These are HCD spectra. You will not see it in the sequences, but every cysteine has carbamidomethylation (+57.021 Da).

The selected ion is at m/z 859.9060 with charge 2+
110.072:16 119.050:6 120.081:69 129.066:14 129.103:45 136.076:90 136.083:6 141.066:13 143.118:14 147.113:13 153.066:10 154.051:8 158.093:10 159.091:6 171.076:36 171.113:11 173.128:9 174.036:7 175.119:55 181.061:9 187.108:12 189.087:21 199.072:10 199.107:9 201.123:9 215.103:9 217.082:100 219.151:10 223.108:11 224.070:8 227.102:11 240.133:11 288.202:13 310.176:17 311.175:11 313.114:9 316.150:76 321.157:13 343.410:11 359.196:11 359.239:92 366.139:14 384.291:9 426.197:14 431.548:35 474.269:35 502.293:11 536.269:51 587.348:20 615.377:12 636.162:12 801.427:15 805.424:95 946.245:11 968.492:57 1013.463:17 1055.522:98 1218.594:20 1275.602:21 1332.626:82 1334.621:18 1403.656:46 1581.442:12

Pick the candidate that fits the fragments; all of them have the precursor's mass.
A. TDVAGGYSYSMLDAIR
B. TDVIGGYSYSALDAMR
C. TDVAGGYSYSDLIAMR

Candidate A.

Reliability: secure
Peak labels: b2 at 217.08 | y9 at 1055.52 | y7 at 805.42 | y3 at 359.24 | Imm-Y at 136.08 | y12 at 1332.63 | b3 at 316.15 | y8 at 968.49 | y1 at 175.12 | y13 at 1403.66 | y4 at 474.27 | y11 at 1275.60 | a2 at 189.09 | y5 at 587.35 | b5-H2O at 426.20 | int(VA-CO) at 143.12 | int(AG) at 129.07 | y2 at 288.20 | int(DV-CO) at 187.11 | int(VA) at 171.11 | b2-H2O at 199.07 | y1-NH3 at 158.09 | int(DV) at 215.10